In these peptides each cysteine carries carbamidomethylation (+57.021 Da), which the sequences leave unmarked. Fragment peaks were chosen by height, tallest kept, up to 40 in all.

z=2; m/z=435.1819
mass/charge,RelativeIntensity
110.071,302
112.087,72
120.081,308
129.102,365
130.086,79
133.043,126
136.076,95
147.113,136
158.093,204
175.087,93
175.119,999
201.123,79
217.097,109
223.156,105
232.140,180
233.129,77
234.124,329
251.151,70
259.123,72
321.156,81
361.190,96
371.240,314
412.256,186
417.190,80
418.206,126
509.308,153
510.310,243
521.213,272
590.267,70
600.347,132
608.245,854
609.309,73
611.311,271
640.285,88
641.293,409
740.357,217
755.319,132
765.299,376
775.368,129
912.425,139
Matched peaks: y1 (175.119) | y2 (232.140) | y4 (521.213) | y5 (608.245) | y6 (755.319) | y1-17 (158.093) | a2 (234.124) | a3 (321.156) | imm(R-17) (112.087) | imm(F) (120.081) | imm(C(cam)) (133.043)
Sequence: NFSCEGR
ID confidence: confident
PTMs: only the fixed ones | Elemental formula: C34H52N12O13S | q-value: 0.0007 | Source protein: Uncharacterized protein (g.14322, A0A1B6EY59) | Residues: 124-130 | Observed mass: 868.349 Da | Order not shown by the fragments: C4-E5

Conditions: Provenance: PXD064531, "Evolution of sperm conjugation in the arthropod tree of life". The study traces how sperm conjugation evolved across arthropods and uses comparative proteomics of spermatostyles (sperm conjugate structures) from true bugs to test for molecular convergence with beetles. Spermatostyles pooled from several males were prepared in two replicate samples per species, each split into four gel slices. Experimental condition: organism: Cuerna striata; material: spermatostyles (pooled from several males); extract: SDS-PAGE gel slice, in-gel tryptic digest; fraction: gel slice 2. Enzymatic digestion was performed using trypsin. Source instrument: Orbitrap Fusion Lumos.